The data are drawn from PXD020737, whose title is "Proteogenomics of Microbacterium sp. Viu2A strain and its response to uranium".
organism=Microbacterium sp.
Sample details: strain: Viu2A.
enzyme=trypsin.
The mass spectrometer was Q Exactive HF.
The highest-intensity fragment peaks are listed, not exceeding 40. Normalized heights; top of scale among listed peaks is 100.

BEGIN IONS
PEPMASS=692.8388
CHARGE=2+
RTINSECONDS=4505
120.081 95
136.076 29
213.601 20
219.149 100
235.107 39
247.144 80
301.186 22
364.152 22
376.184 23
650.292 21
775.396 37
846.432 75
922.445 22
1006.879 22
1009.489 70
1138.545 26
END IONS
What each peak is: Imm-F = 120.081; Imm-Y = 136.076; a2 = 219.149; int(YA) = 235.107; b2 = 247.144; int(EYA) = 364.152; b3 = 376.184; y7 = 775.396; y8 = 846.432; y9 = 1009.489; y10 = 1138.545
Top hit: VFEYASDLGEVR
Certainty: 0.90
Alternatives: none close
Formula: C62H93N15O21
Matched intensity: 85%
From protein: tRNA (guanine-N(1)-)-methyltransferase (trmD, A0A4Y4B5X7)
Position in protein: 125-136